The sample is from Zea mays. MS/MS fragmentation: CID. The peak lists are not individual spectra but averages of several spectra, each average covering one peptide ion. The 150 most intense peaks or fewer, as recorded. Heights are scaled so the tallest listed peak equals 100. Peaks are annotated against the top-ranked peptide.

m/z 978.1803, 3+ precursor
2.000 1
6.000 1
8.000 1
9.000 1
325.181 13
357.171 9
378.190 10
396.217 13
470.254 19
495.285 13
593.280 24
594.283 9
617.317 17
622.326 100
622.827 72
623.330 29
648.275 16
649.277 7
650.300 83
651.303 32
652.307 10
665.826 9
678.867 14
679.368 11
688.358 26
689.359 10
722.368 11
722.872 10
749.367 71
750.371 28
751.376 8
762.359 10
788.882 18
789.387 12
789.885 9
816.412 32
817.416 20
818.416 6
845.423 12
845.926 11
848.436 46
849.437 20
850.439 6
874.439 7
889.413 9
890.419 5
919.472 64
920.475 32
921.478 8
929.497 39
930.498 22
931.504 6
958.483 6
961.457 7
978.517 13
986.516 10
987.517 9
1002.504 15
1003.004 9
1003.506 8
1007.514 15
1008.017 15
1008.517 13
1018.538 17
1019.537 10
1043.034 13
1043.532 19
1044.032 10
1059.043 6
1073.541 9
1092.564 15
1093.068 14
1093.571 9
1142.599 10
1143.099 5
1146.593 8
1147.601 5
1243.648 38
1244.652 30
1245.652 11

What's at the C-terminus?
K, lysine.

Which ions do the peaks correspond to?
y4 378.190 | y6 +SQ 593.280 | y7 +G 650.300 | y8 +V 749.367 | y9 +V 848.436 | y10 +A 919.472 | y11 +V 1018.538 | y12 +Q 1146.593 | y13 +P 1243.648 | y13^2 622.326 | y14^2 +L 678.867 | y21^2 1002.504 | y22^2 +L 1059.043 | b3 +LQD 357.171 | b4 +I 470.254 | b5 +F 617.317 | b6 +A 688.358 | b7 +Q 816.412 | b8 +L 929.497 | b9 +G 986.516 | b10 +S 1073.541 | internal-PQV 325.181 | internal-PQVA 396.217 | internal-PQVAV 495.285 | y6 iso1 594.283 | y13^2 iso1 622.827 | y13^2 iso2 623.330 | y7 iso1 651.303 | y7 iso2 652.307 | y14^2 iso1 679.368 | b6 iso1 689.359 | y8 iso1 750.371 | y8 iso2 751.376 | b7 iso1 817.416 | b7 iso2 818.416 | y9 iso1 849.437 | y9 iso2 850.439 | y10 iso1 920.475 | y10 iso2 921.478 | b8 iso1 930.498 | b8 iso2 931.504 | b9 iso1 987.517 | y21^2 iso1 1003.004 | y21^2 iso2 1003.506 | y11 iso1 1019.537 | y12 iso1 1147.601 | y13 iso1 1244.652 | y13 iso2 1245.652

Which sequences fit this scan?
LQDIFAQLGSSSTIDLPQVAVVGSQSSGK [99%]

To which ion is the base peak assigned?
Peak at m/z 622.326, assigned y13^2: the last 13 residues (PQVAVVGSQSSGK), charge 2+.